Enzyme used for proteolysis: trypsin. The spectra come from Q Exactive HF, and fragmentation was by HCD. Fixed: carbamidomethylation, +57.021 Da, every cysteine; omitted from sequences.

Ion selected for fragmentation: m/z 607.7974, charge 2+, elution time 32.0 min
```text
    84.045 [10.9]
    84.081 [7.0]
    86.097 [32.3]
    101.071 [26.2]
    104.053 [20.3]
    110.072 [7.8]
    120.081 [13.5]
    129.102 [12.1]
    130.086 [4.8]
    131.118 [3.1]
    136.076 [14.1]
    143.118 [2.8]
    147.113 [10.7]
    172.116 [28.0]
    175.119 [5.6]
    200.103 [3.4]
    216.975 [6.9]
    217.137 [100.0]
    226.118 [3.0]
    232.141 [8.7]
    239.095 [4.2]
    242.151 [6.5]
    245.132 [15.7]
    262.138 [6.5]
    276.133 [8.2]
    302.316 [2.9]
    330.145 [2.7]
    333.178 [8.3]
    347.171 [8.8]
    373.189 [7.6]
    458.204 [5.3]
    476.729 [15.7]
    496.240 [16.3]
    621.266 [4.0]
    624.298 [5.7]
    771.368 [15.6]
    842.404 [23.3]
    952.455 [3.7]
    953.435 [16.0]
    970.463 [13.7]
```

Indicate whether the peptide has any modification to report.
Nope.

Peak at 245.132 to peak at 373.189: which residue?
Gap of 128.057 observed, consistent with residue mass 128.059 for glutamine (Q).

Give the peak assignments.
* 84.05 = Q-NH3 immonium
* 84.08 = K-NH3 immonium
* 86.10 = L/I immonium
* 101.07 = Q immonium
* 104.05 = M immonium
* 120.08 = F immonium
* 129.10 = y1-H2O
* 130.09 = y1-NH3
* 136.08 = Y immonium
* 147.11 = y1
* 200.10 = int QA
* 217.14 = a2
* 242.15 = int IQ
* 245.13 = b2
* 262.14 = y2
* 276.13 = int FQ
* 333.18 = y3
* 347.17 = int QAF
* 373.19 = b3
* 476.73 = y8-H2O(2+)
* 496.24 = y4
* 624.30 = y5
* 771.37 = y6
* 842.40 = y7
* 952.46 = y8-H2O
* 953.44 = y8-NH3
* 970.46 = y8

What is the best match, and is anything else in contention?
MIQAFQYADK
Probability: 99%

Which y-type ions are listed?
y1, y2, y3, y4, y5, y6, y7 and y8.